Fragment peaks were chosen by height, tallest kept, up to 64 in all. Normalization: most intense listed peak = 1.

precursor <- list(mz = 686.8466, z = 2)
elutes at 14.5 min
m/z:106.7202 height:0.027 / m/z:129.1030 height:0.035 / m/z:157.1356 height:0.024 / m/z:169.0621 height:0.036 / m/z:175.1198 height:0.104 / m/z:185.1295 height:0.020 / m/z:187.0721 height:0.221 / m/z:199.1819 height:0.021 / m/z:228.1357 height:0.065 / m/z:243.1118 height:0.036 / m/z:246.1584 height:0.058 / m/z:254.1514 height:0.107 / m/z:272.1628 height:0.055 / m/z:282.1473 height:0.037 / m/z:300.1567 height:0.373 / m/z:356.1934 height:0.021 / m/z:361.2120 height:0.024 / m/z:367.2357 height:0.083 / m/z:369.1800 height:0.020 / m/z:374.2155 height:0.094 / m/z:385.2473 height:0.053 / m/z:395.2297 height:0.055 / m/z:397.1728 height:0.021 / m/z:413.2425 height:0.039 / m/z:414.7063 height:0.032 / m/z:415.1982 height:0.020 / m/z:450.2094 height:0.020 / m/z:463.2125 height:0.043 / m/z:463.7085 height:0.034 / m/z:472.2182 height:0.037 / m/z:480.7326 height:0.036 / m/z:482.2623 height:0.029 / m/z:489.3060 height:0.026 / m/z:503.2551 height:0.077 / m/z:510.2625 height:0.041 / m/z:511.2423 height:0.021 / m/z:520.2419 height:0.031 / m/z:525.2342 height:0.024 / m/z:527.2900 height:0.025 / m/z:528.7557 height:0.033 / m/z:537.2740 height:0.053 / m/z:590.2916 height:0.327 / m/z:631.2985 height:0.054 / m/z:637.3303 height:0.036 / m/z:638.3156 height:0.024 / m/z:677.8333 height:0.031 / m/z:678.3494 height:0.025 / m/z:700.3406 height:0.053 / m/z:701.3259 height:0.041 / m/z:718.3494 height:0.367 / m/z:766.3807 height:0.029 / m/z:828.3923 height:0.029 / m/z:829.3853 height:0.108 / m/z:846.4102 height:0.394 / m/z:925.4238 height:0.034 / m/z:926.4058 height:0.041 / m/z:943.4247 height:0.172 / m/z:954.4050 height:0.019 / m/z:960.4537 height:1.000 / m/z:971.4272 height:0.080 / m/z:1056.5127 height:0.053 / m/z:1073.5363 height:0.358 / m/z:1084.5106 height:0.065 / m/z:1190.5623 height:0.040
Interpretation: EGIINQQSEQAR
Assignment confidence: secure
Close rivals: none found
Elemental formula: C55H93N19O22 | Theoretical neutral mass: 1371.6743 Da | Precursor mass error: +3.2 ppm | Matched intensity: 83% | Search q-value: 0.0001 | Protein match: Nuclease SbcCD subunit C (SAMN02745219_01960, A0A1M6HAC5)
Peak labels: 960.4537 = y8, 846.4102 = y7, 300.1567 = b3, 718.3494 = y6, 1073.5363 = y9, 590.2916 = y5, 187.0721 = b2, 943.4247 = y8-NH3, 829.3853 = y7-NH3, 175.1198 = y1, 374.2155 = y3, 503.2551 = y4, 228.1357 = internal IN, 246.1584 = y2, 272.1628 = a3, 395.2297 = b4-H2O, 537.2740 = y9++, 1056.5127 = y9-NH3, 700.3406 = y6-H2O, 385.2473 = a4, 510.2625 = b5-NH3, 701.3259 = y6-NH3, 413.2425 = b4, 472.2182 = y8-NH3++, 282.1473 = b3-H2O, 480.7326 = y8++, 243.1118 = internal NQ, 637.3303 = b6-H2O, 169.0621 = b2-H2O, 528.7557 = y9-NH3++, 414.7063 = y7-H2O++, 677.8333 = precursor-H2O++, 828.3923 = y7-H2O, 766.3807 = b7-NH3, 527.2900 = b5, 638.3156 = b6-NH3, 356.1934 = internal INQ, 415.1982 = y7-NH3++

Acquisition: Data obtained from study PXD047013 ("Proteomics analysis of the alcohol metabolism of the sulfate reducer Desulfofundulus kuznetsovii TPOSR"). Organism: Desulfofundulus sp. TPOSR. Sample details: strain: TPOSR (DSM 110707); genome: GCF_011393055.1; material: cells; treatment: lactate (20 mM) as electron donor; time: mid-exponential phase. Proteins were subjected to digestion with trypsin. The instrument was Orbitrap Exploris 480, and the fragmentation method was HCD.